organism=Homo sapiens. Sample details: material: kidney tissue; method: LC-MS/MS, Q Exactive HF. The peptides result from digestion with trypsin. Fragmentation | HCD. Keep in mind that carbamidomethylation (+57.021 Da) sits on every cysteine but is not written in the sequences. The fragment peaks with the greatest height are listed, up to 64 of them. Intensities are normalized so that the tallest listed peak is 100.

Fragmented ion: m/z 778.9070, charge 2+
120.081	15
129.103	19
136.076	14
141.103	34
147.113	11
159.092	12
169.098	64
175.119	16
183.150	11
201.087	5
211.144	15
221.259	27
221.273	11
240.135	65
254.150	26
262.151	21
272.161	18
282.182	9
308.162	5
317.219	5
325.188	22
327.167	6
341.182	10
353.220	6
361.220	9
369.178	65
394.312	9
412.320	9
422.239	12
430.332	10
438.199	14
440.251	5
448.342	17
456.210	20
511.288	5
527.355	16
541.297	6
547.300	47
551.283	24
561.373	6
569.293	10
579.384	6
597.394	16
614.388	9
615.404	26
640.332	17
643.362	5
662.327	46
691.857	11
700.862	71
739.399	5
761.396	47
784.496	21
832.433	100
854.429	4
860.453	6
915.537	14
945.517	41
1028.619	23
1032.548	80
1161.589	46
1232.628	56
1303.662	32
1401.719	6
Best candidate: [+43.0058]-LPAAESLAVDWVSR
Estimated probability: 99%
Could also be: none
Modified residues: carbamylation on the N-terminus
Precursor error: -0.0 ppm
Matched intensity: 69%
Species: Homo sapiens
Order not fixed by the main ion series: none
Marked peaks:
* 129.103 = a1
* 141.103 = int PA-CO
* 159.092 = immonium W
* 169.098 = int PA
* 175.119 = y1
* 201.087 = int AE
* 240.135 = int PAA
* 254.150 = b2
* 262.151 = y2
* 272.161 = int SLA
* 325.188 = b3
* 361.220 = y3
* 369.178 = int PAAE
* 456.210 = int PAAES
* 547.300 = y4
* 569.293 = int PAAESL
* 662.327 = y5
* 691.857 = y13-H2O²⁺
* 700.862 = y13²⁺
* 761.396 = y6
* 832.433 = y7
* 945.517 = y8
* 1032.548 = y9
* 1161.589 = y10
* 1232.628 = y11
* 1303.662 = y12